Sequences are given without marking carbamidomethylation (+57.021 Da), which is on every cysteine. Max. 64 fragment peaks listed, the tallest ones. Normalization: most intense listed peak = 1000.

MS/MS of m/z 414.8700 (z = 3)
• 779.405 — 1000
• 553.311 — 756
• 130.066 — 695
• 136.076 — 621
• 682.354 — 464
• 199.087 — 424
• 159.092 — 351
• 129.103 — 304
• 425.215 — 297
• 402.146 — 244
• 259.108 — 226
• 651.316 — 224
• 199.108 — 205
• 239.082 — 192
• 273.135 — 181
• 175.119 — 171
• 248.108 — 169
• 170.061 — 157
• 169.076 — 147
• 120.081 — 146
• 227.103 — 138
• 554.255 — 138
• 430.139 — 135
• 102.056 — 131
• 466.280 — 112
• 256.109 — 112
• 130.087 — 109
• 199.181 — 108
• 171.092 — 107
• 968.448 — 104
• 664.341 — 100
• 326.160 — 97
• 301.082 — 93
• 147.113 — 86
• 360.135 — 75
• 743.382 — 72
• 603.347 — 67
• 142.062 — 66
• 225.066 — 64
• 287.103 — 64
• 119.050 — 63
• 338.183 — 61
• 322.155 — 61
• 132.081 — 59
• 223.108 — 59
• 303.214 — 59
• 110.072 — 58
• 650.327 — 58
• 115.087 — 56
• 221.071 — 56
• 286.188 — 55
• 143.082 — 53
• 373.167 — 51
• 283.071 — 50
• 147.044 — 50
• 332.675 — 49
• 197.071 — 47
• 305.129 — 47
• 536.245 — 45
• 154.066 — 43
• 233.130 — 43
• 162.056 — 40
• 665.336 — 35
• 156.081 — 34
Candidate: NWYPESYRK
Reliability: confident
Modifications: none; Theoretical neutral mass: 1241.5829 Da; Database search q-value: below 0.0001; Measured neutral mass: 1241.588 Da
Annotation: 102.056 Imm-E; 129.103 y1-18; 130.087 y1-17; 136.076 Imm-Y; 147.113 y1; 159.092 Imm-W; 273.135 a2; 286.188 y2-17; 303.214 y2; 332.675 y5-18^2+; 466.280 y3; 536.245 int ESYR; 553.311 y4; 664.341 y5-18; 682.354 y5; 779.405 y6

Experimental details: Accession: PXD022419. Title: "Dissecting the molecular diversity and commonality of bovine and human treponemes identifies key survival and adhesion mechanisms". Recorded for this sample: material: cell pellet. The peptides result from digestion with trypsin. Analysis was carried out on Q Exactive.